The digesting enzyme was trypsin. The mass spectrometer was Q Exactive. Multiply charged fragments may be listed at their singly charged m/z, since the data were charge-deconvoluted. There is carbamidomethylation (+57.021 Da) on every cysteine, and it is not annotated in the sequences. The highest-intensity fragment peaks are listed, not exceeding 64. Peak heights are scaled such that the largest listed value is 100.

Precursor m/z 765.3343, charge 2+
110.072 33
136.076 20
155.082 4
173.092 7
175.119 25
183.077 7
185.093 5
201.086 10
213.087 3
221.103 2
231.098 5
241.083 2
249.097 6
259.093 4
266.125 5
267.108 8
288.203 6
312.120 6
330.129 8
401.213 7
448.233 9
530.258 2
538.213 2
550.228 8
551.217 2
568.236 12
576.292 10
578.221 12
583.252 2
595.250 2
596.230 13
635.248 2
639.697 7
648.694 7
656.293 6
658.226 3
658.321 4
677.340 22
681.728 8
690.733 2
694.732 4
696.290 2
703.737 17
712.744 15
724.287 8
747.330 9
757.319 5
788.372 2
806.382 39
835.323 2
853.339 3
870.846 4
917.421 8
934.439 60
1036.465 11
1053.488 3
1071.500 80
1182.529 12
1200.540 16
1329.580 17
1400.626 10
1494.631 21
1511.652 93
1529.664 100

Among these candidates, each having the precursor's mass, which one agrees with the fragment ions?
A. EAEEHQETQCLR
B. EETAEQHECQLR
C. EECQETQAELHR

A, sequence EAEEHQETQCLR. Matched b and y ions: 16 for A, 5 for B and 3 for C.

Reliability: 0.99
Assigned peaks: 110.072 [Imm-H], 173.092 [a2], 175.119 [y1], 183.077 [b2-H2O], 201.086 [b2], 213.087 [int. ET-H2O], 231.098 [int. ET], 241.083 [int. EE-H2O], 249.097 [int. EH-H2O], 259.093 [int. EE], 266.125 [int. HQ], 267.108 [int. EH], 288.203 [y2], 312.120 [b3-H2O], 330.129 [b3], 448.233 [y3], 568.236 [a5], 576.292 [y4], 578.221 [b5-H2O], 596.230 [b5], 656.293 [y10-H2O²⁺], 677.340 [y5], 696.290 [a6], 724.287 [b6], 788.372 [y6-H2O], 806.382 [y6], 835.323 [b7-H2O], 853.339 [b7], 917.421 [y7-NH3], 934.439 [y7], 1053.488 [y8-H2O], 1071.500 [y8], 1182.529 [y9-H2O], 1200.540 [y9], 1329.580 [y10], 1400.626 [y11], 1529.664 [precursor]